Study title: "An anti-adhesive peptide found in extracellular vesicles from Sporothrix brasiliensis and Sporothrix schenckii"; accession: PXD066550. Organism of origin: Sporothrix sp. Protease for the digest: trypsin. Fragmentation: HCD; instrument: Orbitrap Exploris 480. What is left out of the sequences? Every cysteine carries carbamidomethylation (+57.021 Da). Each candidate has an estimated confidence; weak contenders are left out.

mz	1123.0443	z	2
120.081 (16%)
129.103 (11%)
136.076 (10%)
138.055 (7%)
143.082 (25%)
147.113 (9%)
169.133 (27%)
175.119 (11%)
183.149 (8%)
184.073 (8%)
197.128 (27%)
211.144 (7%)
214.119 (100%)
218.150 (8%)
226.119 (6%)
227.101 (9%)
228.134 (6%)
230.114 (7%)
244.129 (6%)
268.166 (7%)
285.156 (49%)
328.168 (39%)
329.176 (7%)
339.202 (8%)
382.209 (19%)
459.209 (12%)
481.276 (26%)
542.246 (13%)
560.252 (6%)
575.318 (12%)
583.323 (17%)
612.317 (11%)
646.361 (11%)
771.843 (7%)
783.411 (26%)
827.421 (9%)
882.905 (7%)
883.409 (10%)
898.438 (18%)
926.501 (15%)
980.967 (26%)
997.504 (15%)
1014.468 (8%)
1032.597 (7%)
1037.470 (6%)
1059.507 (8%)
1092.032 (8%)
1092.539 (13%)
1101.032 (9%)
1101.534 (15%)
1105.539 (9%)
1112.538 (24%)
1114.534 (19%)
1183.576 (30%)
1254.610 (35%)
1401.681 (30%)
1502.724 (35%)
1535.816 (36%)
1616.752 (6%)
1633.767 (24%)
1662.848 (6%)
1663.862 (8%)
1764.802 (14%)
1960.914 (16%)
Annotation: Imm-F (120.081), y1-H2O (129.103), b1 (143.082), y1 (147.113), PV-CO internal (169.133), PV internal (197.128), b2 (214.119), y2 (218.150), TQ internal (230.114), APV internal (268.166), b3 (285.156), PVM internal (328.168), AAPV internal (339.202), b4 (382.209), PVMM internal (459.209), b5 (481.276), y5 (575.318), b6 (612.317), y7 (783.411), y16++ (882.905), y16++ isotope (883.409), y8 (898.438), y18++ (980.967), y9 (997.504), b19++ (1014.468), y10 (1112.538), parent-NH3++ (1114.534), y11 (1183.576), y12 (1254.610), y13 (1401.681), y14 (1502.724), y15-NH3 (1616.752), y15 (1633.767), y16 (1764.802), y18 (1960.914)
Interpretation: [+43.0058]-VAAPVMMTFAADVDHATQQAK
How sure: high
PTMs: carbamylation on the N-terminus
Precursor mass error: +3.3 ppm
Matched intensity: 72%
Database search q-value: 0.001
Measured neutral mass: 2244.074 Da
Order not shown by the fragments: H15-A16, T17-Q19